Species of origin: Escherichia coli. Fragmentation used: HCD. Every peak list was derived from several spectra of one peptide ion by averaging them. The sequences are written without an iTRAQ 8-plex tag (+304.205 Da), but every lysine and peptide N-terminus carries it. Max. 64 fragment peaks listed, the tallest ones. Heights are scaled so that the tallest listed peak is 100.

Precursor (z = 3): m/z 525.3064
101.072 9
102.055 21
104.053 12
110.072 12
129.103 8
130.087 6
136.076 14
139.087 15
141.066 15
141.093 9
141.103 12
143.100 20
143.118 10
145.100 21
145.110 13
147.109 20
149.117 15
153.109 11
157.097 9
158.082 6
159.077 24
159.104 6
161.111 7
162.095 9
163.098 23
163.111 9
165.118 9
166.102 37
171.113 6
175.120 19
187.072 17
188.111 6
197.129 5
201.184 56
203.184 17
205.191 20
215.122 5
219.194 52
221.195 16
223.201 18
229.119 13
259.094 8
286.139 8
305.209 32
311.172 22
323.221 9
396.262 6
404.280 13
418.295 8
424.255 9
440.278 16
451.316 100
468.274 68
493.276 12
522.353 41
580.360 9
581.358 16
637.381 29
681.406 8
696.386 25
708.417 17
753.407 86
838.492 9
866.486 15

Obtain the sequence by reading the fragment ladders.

The 3+ precursor at m/z 525.3064 corresponds to a neutral mass of 1572.897 Da.

We read the y series from the C-terminus, starting from water plus a proton (19.018):
y1 451.316: +432.298 = K(+304.21)
y2 522.353: +71.037 = A
y3 637.381: +115.028 = D
y4 708.417: +71.036 = A
Taking the last y ion from MH+ leaves 865.49 = residues left unassigned

The b series goes from the N-terminus, and its starting value is a proton (1.007):
b1 468.274: +467.267 = Y with the terminal +304.21
b2 581.358: +113.084 = L/I
b3 696.386: +115.028 = D
b4 753.407: +57.021 = G
b5 866.486: +113.079 = L/I

The spectrum is assigned to YLDGLADAK, calculated mass 1572.897 Da. Telling L from I takes more than these masses.

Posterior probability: 0.99
Labelled peaks: imm(Y) 136.076, LDG internal 286.139, tag ion 305.209, a1 440.278, y1 451.316, b1 468.274, y2 522.353, b2 581.358, y3 637.381, b3 696.386, y4 708.417, b4 753.407, a5 838.492, b5 866.486